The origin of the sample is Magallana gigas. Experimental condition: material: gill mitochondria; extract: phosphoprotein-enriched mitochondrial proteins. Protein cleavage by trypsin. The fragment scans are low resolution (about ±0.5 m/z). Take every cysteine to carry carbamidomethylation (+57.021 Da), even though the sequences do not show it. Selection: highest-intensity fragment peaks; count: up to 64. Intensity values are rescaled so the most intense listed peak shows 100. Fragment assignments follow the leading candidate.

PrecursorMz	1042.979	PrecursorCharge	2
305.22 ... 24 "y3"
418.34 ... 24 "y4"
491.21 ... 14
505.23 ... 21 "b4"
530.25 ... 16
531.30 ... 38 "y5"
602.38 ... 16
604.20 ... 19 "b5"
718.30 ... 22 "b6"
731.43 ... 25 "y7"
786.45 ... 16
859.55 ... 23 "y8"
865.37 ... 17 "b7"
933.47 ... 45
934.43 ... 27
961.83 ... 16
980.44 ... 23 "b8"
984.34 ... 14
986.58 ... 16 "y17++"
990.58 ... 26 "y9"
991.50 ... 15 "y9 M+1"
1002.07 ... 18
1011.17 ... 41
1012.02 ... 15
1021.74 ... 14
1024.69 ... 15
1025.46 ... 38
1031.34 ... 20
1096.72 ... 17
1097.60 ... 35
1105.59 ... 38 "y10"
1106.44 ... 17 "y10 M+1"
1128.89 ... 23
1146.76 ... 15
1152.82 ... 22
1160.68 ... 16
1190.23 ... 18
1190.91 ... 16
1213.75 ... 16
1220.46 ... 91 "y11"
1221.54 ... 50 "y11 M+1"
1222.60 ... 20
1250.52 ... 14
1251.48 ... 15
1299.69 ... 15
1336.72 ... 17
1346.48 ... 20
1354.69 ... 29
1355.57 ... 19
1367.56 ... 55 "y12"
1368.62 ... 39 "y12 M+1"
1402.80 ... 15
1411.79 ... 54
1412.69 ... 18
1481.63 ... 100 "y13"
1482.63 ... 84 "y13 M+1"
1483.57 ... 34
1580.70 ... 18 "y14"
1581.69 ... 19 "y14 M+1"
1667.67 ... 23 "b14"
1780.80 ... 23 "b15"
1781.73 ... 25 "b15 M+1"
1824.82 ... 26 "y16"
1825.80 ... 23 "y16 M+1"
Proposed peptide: IM(+15.99)DEVNFDDMQAELISAK (confident)
Modifications: oxidation on M2
Chemical formula: C88H141N21O33S2
Calculated monoisotopic mass: 2083.9442 Da
Bonds covered: 13 of 17
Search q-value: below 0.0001
Order taken from the database: D3-E4, A12-E13, S16-K18